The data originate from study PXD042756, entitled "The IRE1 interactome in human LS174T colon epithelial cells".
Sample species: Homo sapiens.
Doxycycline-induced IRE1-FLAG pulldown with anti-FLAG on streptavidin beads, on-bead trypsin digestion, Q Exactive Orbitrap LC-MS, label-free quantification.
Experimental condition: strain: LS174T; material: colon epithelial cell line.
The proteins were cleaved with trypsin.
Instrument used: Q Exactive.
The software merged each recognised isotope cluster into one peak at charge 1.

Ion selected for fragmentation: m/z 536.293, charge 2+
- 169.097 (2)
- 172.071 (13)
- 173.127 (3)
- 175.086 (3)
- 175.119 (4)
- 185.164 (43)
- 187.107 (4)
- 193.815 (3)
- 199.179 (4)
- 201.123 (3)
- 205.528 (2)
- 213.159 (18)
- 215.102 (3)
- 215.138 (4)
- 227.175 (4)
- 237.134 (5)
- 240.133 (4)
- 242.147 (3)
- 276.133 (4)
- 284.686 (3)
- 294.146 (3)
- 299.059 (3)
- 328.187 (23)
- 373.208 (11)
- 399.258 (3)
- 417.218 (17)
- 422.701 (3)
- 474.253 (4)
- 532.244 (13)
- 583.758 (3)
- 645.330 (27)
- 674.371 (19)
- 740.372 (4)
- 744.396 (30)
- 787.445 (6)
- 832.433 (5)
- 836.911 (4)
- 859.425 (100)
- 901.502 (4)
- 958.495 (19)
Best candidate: IVDVIDQNR, near certain
Mods: none
Formula: C45H78N14O16
Matched intensity: 70%
Backbone bonds with an ion: 7 of 8
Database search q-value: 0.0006
Protein: Large ribosomal subunit protein eL14 (RPL14, P50914)
Organism: Homo sapiens
Neutral mass: 1070.571 Da
Residues the ladder does not order: Q7-N8
Fragment assignments: 175.119: y1, 185.164: a2, 187.107: internal VD-CO, 213.159: b2, 215.102: internal VD, 328.187: b3, 417.218: y3, 532.244: y4, 645.330: y5, 744.396: y6, 859.425: y7, 958.495: y8